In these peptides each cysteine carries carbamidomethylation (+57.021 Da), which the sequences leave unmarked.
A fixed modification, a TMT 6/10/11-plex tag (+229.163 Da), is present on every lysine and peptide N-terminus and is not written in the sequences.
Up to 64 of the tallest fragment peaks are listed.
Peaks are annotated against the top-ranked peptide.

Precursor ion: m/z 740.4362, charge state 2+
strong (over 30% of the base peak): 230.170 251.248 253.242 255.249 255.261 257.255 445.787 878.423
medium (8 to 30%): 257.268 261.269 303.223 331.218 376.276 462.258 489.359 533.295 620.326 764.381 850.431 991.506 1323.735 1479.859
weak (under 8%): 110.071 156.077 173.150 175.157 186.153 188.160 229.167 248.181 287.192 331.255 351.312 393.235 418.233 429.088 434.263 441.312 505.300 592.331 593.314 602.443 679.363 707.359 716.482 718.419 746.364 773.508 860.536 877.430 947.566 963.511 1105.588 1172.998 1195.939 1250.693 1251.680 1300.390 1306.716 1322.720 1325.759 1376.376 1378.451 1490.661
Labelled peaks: 230.17 -> tag ion, 303.22 -> a1, 331.22 -> b1, 376.28 -> y1, 434.26 -> a2, 462.26 -> b2, 489.36 -> y2, 505.30 -> a3, 533.30 -> b3, 592.33 -> a4, 602.44 -> y3, 620.33 -> b4, 679.36 -> a5, 707.36 -> b5, 716.48 -> y4, 746.36 -> b6-H2O, 764.38 -> b6, 773.51 -> y5, 850.43 -> a7, 860.54 -> y6, 878.42 -> b7, 947.57 -> y7, 963.51 -> a8, 991.51 -> b8, 1479.86 -> precursor
Proposed sequence: TMASSGNLIK (confidence 99%)
PTMs: only the fixed ones | Monoisotopic mass: 1478.8532 Da | Precursor mass error: +3.1 ppm | Intensity explained: 37% | Backbone bonds with an ion: 9 of 9 | Protein match: Ubiquinol-cytochrome c reductase core protein 2b (A0A3Q2DA38) | Location: 432-441 | Observed mass: 1478.858 Da | Residues the ladder does not order: none

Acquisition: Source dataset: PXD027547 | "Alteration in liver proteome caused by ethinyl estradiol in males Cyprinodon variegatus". Taxonomy: Cyprinodon variegatus. Conditions of this sample: run type: fraction series; material: liver; sex: male; TMT mix: 5 ethinyl estradiol 100 ng/L pools and 5 solvent control (DMSO) pools; time: 7 days exposure. Protease for the digest: trypsin. The instrument in this experiment was LTQ Orbitrap Elite.